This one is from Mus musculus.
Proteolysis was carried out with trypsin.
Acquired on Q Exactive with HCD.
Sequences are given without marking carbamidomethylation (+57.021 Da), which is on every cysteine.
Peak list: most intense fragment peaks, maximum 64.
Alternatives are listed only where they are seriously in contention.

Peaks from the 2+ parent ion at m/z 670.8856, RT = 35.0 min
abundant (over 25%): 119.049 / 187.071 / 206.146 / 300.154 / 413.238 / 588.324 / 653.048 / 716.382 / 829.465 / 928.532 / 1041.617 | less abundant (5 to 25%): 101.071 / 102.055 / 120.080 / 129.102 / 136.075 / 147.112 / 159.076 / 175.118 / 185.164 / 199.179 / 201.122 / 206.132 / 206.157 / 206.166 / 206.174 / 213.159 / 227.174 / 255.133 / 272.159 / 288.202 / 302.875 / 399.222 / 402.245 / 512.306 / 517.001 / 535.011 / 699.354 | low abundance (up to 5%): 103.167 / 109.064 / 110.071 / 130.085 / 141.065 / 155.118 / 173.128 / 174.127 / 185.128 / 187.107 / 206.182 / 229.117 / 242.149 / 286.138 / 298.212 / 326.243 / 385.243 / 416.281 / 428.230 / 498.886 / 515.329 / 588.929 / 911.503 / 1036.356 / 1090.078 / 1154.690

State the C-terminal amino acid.
Arginine, written R.

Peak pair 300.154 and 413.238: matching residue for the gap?
The peaks are 113.084 apart, matching leucine or isoleucine (L/I) with residue mass 113.084.

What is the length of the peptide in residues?
Peptide length = 11 residues.

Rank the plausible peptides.
DALLVIQWNIR, probability 99%

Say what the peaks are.
Q immonium	101.071
a2	159.076
y1	175.118
int. AL	185.128
int. LV-CO	185.164
b2	187.071
int. LL-CO	199.179
int. LV	213.159
int. LL	227.174
int. IQ	242.149
a3	272.159
y2	288.202
int. ALL	298.212
b3	300.154
int. LLV	326.243
a4	385.243
y3	402.245
b4	413.238
int. IQW	428.230
b5	512.306
y4	588.324
y5-NH3	699.354
y5	716.382
y6	829.465
y7-NH3	911.503
y7	928.532
y8	1041.617
y9	1154.690

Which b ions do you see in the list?
b2, b3, b4 and b5.

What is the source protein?
Myosin-6 (Myh6, Q02566), residues 811 to 821.

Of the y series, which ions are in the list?
y1, y2, y3, y4, y5, y6, y7, y8 and y9.

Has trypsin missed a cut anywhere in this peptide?
No missed cleavages.